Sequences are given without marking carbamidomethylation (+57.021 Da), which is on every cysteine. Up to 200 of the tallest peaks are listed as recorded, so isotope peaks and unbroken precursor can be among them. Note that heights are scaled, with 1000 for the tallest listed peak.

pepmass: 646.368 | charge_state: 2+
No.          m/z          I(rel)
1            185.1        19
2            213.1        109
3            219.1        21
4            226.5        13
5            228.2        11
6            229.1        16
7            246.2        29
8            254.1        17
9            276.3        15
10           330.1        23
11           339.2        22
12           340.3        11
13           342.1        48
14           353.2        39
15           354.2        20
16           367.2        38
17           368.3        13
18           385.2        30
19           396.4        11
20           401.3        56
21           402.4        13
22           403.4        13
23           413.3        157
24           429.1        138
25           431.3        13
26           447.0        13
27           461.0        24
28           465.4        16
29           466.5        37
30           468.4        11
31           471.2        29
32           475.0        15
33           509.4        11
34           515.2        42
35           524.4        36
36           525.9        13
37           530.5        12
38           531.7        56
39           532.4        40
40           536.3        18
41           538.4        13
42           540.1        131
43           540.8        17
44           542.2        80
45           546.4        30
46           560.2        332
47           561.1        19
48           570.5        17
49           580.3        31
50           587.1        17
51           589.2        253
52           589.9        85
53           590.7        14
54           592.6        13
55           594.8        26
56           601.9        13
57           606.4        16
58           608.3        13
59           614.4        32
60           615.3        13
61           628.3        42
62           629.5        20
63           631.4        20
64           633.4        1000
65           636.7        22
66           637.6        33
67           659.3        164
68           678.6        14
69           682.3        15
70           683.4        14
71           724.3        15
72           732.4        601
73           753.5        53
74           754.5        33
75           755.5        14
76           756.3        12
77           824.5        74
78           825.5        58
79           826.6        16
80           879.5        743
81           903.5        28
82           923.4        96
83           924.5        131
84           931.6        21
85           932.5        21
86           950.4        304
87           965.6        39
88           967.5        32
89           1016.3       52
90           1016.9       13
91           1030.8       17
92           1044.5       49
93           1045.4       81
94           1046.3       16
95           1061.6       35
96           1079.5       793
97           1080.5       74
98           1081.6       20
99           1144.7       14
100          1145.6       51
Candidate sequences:
1. LVEAFVPFLEK (secure)
Modifications: none; Elemental formula: C64H98N12O16; Monoisotopic mass: 1290.7224 Da; Intensity explained: 66%; Bond coverage: 8 of 10; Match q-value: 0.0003; Observed mass: 1290.721 Da; Stretches of unproven order: P7-F8, L9-E10
Annotation: 633.4 y5, 732.4 y6, 879.5 y7, 950.4 y8, 1079.5 y9, 540.1 y9++, 589.9 y10++, 213.1 b2, 342.1 b3, 413.3 b4, 560.2 b5, 659.3 b6, 903.5 b8, 1145.6 b10, 932.5 y8-H2O, 1061.6 y9-H2O, 542.2 b5-H2O, 385.2 a4, 561.1 b5 isotope, 1080.5 y9 isotope

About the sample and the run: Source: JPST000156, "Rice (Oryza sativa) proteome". This sample is of Oryza sativa origin. Sample details: material: undifferentiated cultured cells; extract: tryptic digest. For digestion, trypsin was used. Acquired on LTQ Orbitrap. Fragment m/z values are accurate only to about 0.5.